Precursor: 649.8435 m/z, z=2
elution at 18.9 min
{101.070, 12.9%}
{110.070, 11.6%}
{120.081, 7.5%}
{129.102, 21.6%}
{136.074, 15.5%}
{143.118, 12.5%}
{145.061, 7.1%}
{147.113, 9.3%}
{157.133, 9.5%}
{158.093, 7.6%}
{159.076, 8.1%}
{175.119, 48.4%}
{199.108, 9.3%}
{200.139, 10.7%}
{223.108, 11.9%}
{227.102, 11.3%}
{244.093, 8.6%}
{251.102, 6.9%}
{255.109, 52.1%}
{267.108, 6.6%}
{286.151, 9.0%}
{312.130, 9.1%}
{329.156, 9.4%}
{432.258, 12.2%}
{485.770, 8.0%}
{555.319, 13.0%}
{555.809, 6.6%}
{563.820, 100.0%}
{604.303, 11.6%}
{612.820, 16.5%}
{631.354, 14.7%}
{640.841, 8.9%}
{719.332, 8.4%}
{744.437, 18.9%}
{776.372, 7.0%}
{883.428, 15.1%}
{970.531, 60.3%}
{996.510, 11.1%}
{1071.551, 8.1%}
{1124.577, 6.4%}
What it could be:
* (+57.02)-DRPELGSALQR, toss-up
* D(+57.02)RPELGSALQR, long shot
Neutral mass: 1297.672 Da
Peak assignments, taking the likeliest candidate:
  101.070 immonium Q
  145.061 a1
  158.093 y1-NH3
  159.076 int SA
  175.119 y1
  199.108 int PE-CO
  227.102 int PE
  286.151 y2-NH3
  312.130 b2-NH3
  329.156 b2
  485.770 y9++
  563.820 y10++
  631.354 y6
  640.841 parent-H2O++
  744.437 y7
  883.428 b8
  970.531 y9
  996.510 b9
  1124.577 b10

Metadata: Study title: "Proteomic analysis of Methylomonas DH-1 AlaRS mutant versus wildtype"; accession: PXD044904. Taxonomy: Methylomonas sp. Recorded for this sample: strain: DH-1; material: cells; medium: nitrate mineral salts medium with 20% methane. Proteolysis was carried out with trypsin. For these measurements the instrument was Q Exactive Plus and fragmentation was done by HCD.